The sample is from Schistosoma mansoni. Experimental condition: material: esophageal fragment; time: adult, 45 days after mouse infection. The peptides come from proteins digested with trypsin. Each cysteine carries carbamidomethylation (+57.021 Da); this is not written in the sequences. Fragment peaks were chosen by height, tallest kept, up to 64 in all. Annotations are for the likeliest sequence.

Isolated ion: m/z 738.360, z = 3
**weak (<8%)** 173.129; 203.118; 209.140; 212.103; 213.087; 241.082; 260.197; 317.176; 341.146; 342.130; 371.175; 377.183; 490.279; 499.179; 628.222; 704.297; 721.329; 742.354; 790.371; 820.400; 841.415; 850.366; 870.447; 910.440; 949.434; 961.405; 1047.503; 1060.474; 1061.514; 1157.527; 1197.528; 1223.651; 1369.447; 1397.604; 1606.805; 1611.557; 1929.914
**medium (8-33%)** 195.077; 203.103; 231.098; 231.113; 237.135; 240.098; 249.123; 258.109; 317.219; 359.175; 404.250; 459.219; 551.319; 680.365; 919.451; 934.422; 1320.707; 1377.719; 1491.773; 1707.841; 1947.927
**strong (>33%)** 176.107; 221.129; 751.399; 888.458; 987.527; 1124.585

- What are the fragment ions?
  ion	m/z
y8	888.458
y10	1124.585
y9	987.527
y7	751.399
a2	221.129
y13	1377.719
y14	1491.773
y5	551.319
y16	1707.841
b2-H2O	231.113
y4	404.250
y6	680.365
b2	249.123
y3	317.219
y12	1320.707
QE internal	258.109
b3-H2O	359.175
ET-CO internal	203.103
QE-H2O internal	240.098
VH internal	237.135
y18-NH3	1947.927
ET internal	231.098
y17-NH3(2+)	910.440
y2	260.197
y15	1606.805
y11	1223.651
y8-H2O	870.447
VH-CO internal	209.140
ET-H2O internal	213.087
b3	377.183

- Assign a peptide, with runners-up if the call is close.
    FTQETDNGPVHVHAEFSGLK 99%